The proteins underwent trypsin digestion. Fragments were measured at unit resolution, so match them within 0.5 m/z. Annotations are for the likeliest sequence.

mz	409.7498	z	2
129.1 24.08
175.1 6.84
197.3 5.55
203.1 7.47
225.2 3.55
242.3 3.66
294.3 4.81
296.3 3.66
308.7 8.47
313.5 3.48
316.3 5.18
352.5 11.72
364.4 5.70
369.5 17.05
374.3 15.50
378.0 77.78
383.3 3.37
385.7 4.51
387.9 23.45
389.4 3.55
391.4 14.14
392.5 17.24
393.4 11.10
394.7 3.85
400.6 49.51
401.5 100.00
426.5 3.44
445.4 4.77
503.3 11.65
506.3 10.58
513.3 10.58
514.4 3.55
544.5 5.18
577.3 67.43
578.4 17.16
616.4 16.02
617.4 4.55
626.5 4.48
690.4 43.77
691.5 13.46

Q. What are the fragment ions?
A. 175.1 y1 +R | 506.3 y4 +LAM(+15.99) | 577.3 y5 +A | 690.4 y6 +I | 242.3 b2 +KI | 225.2 b2-NH3 | 296.3 b3-NH3 | 626.5 b6-H2O | 616.4 a6 | 400.6 parent-H2O^2+ | 578.4 y5 M+1 | 691.5 y6 M+1

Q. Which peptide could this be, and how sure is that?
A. KIALAM(+15.99)R
P(correct): 98%
Could also be: none in contention